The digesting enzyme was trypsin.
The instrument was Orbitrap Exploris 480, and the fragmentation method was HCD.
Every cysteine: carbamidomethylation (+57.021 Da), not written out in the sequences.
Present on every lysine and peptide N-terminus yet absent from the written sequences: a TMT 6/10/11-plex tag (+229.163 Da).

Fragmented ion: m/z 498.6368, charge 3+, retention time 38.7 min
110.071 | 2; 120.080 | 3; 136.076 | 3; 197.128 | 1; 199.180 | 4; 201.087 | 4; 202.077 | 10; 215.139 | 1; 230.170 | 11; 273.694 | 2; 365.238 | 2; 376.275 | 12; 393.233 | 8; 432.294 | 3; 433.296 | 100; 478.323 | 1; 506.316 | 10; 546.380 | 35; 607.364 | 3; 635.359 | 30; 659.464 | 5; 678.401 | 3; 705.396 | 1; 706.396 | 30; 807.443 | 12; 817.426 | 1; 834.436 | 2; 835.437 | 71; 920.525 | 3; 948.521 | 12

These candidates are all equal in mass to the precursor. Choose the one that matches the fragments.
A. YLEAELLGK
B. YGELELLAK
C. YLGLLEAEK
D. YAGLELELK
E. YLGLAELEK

A, sequence YLEAELLGK. Totals of matched b and y ions: 11 for A, 2 for B, 4 for C, 2 for D and 3 for E.

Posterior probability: 0.99
Fragment ions: 376.28 = y1; 433.30 = y2; 546.38 = y3; 273.69 = y3^2; 659.46 = y4; 393.23 = b1; 506.32 = b2; 635.36 = b3; 706.40 = b4; 835.44 = b5; 948.52 = b6; 817.43 = b5-18; 365.24 = a1; 478.32 = a2; 607.36 = a3; 678.40 = a4; 807.44 = a5; 920.53 = a6; 201.09 = EA internal; 136.08 = Y immonium; 230.17 = intact tag